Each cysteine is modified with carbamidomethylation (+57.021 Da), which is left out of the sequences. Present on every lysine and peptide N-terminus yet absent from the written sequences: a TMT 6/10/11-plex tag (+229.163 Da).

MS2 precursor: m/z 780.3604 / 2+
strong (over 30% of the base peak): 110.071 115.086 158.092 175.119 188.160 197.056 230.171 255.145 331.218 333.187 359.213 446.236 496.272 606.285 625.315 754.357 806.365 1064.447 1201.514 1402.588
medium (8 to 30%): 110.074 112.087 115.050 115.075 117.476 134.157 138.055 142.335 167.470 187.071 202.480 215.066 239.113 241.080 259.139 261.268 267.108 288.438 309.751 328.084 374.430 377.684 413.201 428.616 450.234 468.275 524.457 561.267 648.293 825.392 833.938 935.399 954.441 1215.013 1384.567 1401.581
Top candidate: EHEEAESGEGTR (confidence 0.99)
Modifications: only the fixed ones
Elemental formula: C59[13C]4H99N18[15N]O27
Calculated monoisotopic mass: 1558.7062 Da
Explained intensity: 58%
Backbone bonds with an ion: 8 of 11
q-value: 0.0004
Protein: Solute carrier family 12 member 4 (SLC12A4, Q9UP95)
Protein's organism: Homo sapiens
Residues whose order the peaks leave open: S7-E9, G10-T11
Fragment annotation:
175.119  y1
333.187  y3
606.285  y6
806.365  y8
935.399  y9
1064.447  y10
1201.514  y11
359.213  b1
496.272  b2
625.315  b3
754.357  b4
825.392  b5
954.441  b6
158.092  y1-17
259.139  y2-17
331.218  a1
468.275  a2
187.071  int. GE
239.113  int. HE-28
267.108  int. HE
110.071  immonium H
112.087  immonium R-17
230.171  whole tag

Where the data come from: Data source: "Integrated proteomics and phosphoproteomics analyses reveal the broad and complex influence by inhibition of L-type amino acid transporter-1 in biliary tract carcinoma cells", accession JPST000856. organism=Homo sapiens. The sample: strain: KKU-100; material: biliary tract cancer cells; extract: whole proteome. Enzyme: trypsin. The experiment used Q Exactive as its mass spectrometer.